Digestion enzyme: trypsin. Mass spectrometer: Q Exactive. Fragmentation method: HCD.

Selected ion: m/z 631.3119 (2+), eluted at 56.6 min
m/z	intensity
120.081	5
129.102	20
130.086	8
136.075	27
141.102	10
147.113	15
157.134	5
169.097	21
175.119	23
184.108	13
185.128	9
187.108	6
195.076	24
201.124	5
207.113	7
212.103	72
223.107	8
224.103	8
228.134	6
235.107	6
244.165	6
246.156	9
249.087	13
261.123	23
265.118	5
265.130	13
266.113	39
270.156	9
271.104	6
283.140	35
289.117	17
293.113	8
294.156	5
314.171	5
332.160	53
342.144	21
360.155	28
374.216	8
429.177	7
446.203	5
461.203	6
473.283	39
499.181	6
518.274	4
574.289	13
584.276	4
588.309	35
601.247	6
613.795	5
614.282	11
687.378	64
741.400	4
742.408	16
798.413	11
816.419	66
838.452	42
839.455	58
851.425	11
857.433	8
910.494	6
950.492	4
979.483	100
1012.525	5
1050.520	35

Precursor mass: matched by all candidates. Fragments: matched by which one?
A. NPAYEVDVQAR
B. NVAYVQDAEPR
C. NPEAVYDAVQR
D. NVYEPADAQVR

A - NPAYEVDVQAR. For the b and y ions, the match counts are 13 for A, 2 for B, 6 for C and 4 for D.

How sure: 99%
Identified fragments:
immonium Y: 136.075
internal-PA-28: 141.102
internal-PA: 169.097
y1: 175.119
a2: 184.108
b2-17: 195.076
internal-AY-28: 207.113
b2: 212.103
internal-VQ: 228.134
internal-AY: 235.107
y2: 246.156
internal-YE-28: 265.118
b3-18: 265.130
b3-17: 266.113
b3: 283.140
internal-YE: 293.113
internal-VDV: 314.171
internal-PAY: 332.160
y3: 374.216
b4-17: 429.177
b4: 446.203
internal-PAYE: 461.203
y4: 473.283
y10^2: 574.289
y5: 588.309
y6: 687.378
y7-18: 798.413
y7: 816.419
y8: 979.483
y9: 1050.520